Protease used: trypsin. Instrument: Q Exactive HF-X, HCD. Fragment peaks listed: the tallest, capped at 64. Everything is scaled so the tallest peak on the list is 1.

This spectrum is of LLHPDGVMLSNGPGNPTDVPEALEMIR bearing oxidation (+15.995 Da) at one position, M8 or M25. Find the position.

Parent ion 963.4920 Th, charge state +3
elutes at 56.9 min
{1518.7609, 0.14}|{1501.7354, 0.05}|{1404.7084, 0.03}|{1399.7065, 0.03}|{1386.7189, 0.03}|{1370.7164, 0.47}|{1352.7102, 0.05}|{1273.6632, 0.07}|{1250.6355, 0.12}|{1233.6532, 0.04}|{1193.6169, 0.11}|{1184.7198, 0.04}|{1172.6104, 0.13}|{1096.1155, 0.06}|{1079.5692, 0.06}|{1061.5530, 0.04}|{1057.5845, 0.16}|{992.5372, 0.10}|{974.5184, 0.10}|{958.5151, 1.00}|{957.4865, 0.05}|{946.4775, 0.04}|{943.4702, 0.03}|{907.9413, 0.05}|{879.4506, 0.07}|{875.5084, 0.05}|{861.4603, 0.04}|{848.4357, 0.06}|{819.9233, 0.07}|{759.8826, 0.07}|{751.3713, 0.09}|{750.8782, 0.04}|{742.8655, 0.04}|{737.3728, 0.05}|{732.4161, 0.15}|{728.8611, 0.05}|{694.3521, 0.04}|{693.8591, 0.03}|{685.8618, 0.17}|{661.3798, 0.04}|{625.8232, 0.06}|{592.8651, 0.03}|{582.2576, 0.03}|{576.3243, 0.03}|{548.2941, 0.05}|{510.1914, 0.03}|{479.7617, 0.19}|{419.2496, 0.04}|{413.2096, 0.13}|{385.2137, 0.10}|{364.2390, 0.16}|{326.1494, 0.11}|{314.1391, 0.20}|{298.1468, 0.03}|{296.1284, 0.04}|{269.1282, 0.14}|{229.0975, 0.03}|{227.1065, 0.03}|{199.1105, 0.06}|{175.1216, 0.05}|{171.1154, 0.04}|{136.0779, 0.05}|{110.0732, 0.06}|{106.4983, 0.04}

A modification at M8 accounts for y12++ at 685.8618, y9 at 1057.5845 and y12 at 1370.7164, whereas one at M25 does not. The modification lies on M8, hence LLHPDGVM[Oxidation]LSNGPGNPTDVPEALEMIR.

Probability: 0.99
Annotated peaks: 110.0732 [Imm-H], 171.1154 [int. PT-CO], 175.1216 [y1], 199.1105 [int. PT], 227.1065 [int. PE], 269.1282 [int. NGP], 296.1284 [int. PTD-H2O], 314.1391 [int. PTD], 326.1494 [int. NGPG], 364.2390 [b3], 413.2096 [int. PTDV], 419.2496 [y3], 479.7617 [y8++], 548.2941 [y4], 576.3243 [b5], 582.2576 [int. PGNPTD], 625.8232 [b12++], 661.3798 [y5], 685.8618 [y12++], 693.8591 [b14-H2O++], 694.3521 [b14-NH3++], 732.4161 [b7], 750.8782 [b15-H2O++], 751.3713 [b15-NH3++], 759.8826 [b15++], 819.9233 [y15++], 848.4357 [y16++], 861.4603 [y7], 879.4506 [b8], 907.9413 [b18-NH3++], 957.4865 [p-H2O+++], 958.5151 [y8], 974.5184 [b9-H2O], 992.5372 [b9], 1057.5845 [y9], 1061.5530 [b10-H2O], 1079.5692 [b10], 1172.6104 [y10], 1193.6169 [b11], 1250.6355 [b12], 1273.6632 [y11], 1352.7102 [y12-H2O], 1370.7164 [y12], 1404.7084 [b14], 1501.7354 [b15-NH3], 1518.7609 [b15]